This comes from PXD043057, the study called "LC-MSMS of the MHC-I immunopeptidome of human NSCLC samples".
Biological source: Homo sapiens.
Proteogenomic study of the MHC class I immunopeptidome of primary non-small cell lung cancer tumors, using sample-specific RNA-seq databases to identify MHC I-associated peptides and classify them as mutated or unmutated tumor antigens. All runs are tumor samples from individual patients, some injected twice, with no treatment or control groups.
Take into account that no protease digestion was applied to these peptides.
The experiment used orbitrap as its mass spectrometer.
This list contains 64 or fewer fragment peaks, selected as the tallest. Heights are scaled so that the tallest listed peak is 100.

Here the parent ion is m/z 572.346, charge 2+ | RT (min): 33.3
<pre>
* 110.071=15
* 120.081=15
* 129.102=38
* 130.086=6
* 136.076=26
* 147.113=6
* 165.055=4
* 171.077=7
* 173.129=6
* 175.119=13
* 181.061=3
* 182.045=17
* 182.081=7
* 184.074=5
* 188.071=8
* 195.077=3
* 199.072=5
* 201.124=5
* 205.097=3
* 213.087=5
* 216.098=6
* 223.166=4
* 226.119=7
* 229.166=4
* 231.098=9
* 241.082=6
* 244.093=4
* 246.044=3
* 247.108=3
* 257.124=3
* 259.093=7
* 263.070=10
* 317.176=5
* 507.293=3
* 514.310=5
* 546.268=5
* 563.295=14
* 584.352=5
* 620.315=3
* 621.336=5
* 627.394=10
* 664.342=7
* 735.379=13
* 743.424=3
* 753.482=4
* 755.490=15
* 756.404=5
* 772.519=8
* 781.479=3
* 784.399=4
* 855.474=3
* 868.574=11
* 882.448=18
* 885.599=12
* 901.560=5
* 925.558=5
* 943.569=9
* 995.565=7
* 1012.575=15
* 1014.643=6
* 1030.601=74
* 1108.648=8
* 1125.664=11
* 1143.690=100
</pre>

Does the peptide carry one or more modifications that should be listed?
Nope.

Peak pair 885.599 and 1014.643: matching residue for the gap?
Measured gap 129.044 versus residue mass 129.043: a match to glutamate (E).

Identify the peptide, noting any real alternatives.
EELKIRRSL, 0.99

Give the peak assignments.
{"201.124": "y2-H2O", "231.098": "a2", "241.082": "b2-H2O", "259.093": "b2", "514.310": "y4-NH3", "627.394": "y5-NH3", "755.490": "y6-NH3", "772.519": "y6", "868.574": "y7-NH3", "885.599": "y7", "925.558": "b7", "995.565": "b8-NH3", "1014.643": "y8", "1143.690": "precursor"}

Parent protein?
Septin-8 (SEPTIN8, Q92599), residues 134 to 142.